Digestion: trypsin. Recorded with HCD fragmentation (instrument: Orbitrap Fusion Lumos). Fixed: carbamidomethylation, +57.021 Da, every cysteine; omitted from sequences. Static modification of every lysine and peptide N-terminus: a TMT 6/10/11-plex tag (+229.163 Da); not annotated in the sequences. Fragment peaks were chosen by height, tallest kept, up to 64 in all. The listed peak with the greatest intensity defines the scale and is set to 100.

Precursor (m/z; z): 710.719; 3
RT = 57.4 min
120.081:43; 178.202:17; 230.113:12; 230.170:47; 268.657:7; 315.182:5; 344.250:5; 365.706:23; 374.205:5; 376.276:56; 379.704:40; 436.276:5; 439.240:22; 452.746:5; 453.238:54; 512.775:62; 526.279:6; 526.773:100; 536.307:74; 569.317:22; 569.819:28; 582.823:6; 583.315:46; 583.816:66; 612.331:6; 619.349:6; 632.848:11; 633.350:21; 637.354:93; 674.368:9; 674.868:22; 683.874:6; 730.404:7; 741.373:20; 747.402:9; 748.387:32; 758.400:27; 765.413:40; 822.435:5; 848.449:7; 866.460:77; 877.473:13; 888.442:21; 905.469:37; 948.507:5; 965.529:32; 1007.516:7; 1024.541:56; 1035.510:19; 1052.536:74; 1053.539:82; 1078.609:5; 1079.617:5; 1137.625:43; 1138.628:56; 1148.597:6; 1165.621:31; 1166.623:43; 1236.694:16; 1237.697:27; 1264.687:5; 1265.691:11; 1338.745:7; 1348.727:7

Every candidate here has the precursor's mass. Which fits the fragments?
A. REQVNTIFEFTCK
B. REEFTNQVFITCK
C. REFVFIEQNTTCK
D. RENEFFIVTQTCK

Which one? D, RENEFFIVTQTCK.

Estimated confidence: 0.99
Peak assignments: b6++ = 526.773; y3 = 637.354; b6 M+1 = 1053.539; y5 = 866.460; y2 = 536.307; b6 = 1052.536; b7++ M+1 = 583.816; y1 = 376.276; a6 = 1024.541; a7 M+1 = 1138.628; b5++ = 453.238; intact tag = 230.170; b7++ = 583.315; b7 M+1 = 1166.623; immonium F = 120.081; a7 = 1137.625; b4++ = 379.704; y4 = 765.413; b5 = 905.469; y4-NH3 = 748.387; y6 = 965.529; b7 = 1165.621; b4 = 758.400; b5-NH3 = 888.442; b4-NH3 = 741.373; b6-NH3 = 1035.510; a8 = 1236.694; a5 = 877.473; int. TQ = 230.113; b8++ = 632.848; b10++ = 747.402; b9-H2O++ = 674.368; y2++ = 268.657; y5-H2O = 848.449; a4 = 730.404; y3-H2O = 619.349; b3-NH3 = 612.331; b7-NH3 = 1148.597; b3++ = 315.182; b8 = 1264.687; y7 M+1 = 1079.617; y6-NH3 = 948.507; y7 = 1078.609; y4-H2O++ = 374.205